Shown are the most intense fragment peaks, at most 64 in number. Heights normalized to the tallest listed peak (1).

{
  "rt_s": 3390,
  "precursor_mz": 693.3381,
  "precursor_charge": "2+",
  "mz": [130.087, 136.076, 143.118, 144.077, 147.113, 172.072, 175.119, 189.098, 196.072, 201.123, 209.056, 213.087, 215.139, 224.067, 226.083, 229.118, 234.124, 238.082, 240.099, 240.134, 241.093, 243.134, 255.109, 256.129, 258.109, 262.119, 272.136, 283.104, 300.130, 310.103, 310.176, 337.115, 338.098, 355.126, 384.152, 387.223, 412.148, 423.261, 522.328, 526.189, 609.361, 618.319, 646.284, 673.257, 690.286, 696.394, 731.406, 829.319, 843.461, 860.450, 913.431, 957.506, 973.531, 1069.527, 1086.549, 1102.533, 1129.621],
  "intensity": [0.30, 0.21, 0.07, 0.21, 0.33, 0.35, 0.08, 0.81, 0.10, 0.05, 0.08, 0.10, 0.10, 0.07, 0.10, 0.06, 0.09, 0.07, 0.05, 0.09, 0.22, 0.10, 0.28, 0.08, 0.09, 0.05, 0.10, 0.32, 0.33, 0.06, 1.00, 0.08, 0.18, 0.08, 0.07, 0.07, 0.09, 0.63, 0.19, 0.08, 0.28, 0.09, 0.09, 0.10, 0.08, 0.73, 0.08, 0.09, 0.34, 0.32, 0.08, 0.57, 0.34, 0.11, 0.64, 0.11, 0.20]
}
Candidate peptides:
- [Carbamidomethyl]-NQENFSSVLYK: 0.65
Precursor neutral mass: 1384.662 Da
Annotated peaks:
y2	310.176
y6	696.394
y9	1086.549
y3	423.261
y8	957.506
b1	172.072
y7	843.461
b2	300.130
y1	147.113
b2-NH3	283.104
y1-NH3	130.087
y5	609.361
imm Y	136.076
a1	144.077
y4	522.328
y9-NH3	1069.527
b5-NH3	673.257
a2	272.136
b3-NH3	412.148
internal NF-CO	234.124
internal QE	258.109
b4-NH3	526.189
b5	690.286
internal SSVL	387.223
internal NF	262.119
internal QE-H2O	240.099

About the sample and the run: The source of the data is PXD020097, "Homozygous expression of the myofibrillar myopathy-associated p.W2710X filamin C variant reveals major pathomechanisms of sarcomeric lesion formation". Sample source (organism): Mus musculus. The study examines homozygous knock-in mice carrying the myofibrillar myopathy-associated filamin C p.W2711X truncation to uncover mechanisms of sarcomeric lesion formation. Type I and type II fibers were laser-microdissected from soleus muscle of homozygous and wild-type mice and compared by label-free spectral-counting proteomics. The peptides result from digestion with trypsin. Tandem mass spectra were obtained on Q Exactive.